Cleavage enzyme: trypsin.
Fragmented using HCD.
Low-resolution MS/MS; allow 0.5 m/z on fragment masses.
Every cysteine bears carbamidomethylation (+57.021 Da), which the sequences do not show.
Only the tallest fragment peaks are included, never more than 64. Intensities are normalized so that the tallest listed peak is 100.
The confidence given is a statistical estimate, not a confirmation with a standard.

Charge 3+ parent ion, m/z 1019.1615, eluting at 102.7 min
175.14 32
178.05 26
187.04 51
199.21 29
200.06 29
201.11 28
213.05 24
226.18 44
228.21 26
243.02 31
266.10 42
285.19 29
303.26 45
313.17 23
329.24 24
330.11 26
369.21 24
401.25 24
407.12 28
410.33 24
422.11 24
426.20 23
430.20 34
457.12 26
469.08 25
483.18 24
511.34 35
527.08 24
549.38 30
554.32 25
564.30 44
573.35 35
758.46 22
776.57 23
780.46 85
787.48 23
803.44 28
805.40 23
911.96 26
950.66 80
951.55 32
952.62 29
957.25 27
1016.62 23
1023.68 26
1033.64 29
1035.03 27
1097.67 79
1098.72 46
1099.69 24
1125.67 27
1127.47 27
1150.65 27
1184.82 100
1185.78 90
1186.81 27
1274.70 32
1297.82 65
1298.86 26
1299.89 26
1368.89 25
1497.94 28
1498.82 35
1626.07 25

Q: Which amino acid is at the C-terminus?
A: Arginine, R.

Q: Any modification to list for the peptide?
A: Yes. Modification list: oxidation on M5.

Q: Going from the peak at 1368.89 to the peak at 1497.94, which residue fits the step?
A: A difference of 129.05 is observed; it matches glutamate (E), residue mass 129.04.

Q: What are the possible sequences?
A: LGGLM(+15.99)EADVNEEGVQEALSFAVSEFNKR, firm, 99%

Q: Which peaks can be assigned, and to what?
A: 175.14 y1; 303.26 y2; 564.30 y4; 780.46 y6; 950.66 y8; 1097.67 y9; 549.38 y9++; 1297.82 y11; 1368.89 y12; 1497.94 y13; 1626.07 y14; 228.21 b3; 803.44 b8; 1016.62 b10; 573.35 b11++; 1274.70 b12; 285.19 y2-H2O; 1127.47 y20++ or b11-H2O; 1184.82 y10 or y21++; 951.55 y8 13C; 1098.72 y9 13C; 1298.86 y11 13C